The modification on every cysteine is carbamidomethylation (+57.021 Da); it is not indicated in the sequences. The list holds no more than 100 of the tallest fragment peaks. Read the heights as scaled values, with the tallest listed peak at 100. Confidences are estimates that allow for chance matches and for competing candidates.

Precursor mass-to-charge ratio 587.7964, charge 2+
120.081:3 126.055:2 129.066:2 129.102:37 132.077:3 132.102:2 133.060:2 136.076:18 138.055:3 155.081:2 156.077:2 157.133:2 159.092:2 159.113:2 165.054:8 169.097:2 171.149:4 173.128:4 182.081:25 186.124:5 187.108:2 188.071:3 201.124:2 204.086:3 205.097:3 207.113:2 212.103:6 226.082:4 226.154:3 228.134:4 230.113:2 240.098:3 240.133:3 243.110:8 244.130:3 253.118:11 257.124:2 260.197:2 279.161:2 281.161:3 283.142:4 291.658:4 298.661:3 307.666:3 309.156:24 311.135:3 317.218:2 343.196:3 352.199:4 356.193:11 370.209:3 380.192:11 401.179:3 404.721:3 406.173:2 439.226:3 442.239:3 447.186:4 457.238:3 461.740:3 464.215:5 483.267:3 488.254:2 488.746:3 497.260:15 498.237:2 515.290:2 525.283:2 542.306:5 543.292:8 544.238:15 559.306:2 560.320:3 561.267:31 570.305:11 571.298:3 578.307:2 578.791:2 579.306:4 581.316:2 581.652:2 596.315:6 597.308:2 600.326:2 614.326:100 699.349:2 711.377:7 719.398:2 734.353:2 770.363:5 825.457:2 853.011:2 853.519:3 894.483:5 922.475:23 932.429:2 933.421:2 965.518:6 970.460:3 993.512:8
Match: RVGETAPPNAY
Estimated confidence: 99%
PTMs: none | Calculated monoisotopic mass: 1173.5778 Da | Mass error: +0.3 ppm | Matched intensity: 61% | Protein match: Dolichyl-diphosphooligosaccharide--protein glycosyltransferase 48 kDa subunit (DDOST, P39656) | Protein positions: 315-325 | Measured neutral mass: 1173.578 Da
Annotation:
| m/z | ion |
|---|---|
| 182.081 | y1 |
| 253.118 | y2 |
| 464.215 | y4 |
| 561.267 | y5 |
| 442.239 | b4 |
| 543.292 | b5 |
| 614.326 | b6 |
| 307.666 | b6++ |
| 711.377 | b7 |
| 356.193 | b7++ |
| 404.721 | b8++ |
| 922.475 | b9 |
| 461.740 | b9++ |
| 993.512 | b10 |
| 497.260 | b10++ |
| 447.186 | y4-NH3 |
| 544.238 | y5-NH3 |
| 525.283 | b5-H2O |
| 596.315 | b6-H2O |
| 298.661 | b6-H2O++ |
| 488.254 | b10-H2O++ |
| 488.746 | b10-NH3++ |
| 515.290 | a5 |
| 894.483 | a9 |
| 965.518 | a10 |
| 578.791 | p-H2O++ |
| 169.097 | AP internal |
| 212.103 | PN internal |
| 283.142 | PNA internal |
| 309.156 | PPN internal |
| 380.192 | APPN internal |
| 136.076 | immonium Y |

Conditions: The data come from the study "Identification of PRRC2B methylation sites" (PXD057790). organism=Homo sapiens. Experimental condition: strain: HEK 293T; extract: chymotrypsin digest. The digest was prepared with chymotrypsin. Precursors were fragmented using HCD; instrument: Q Exactive.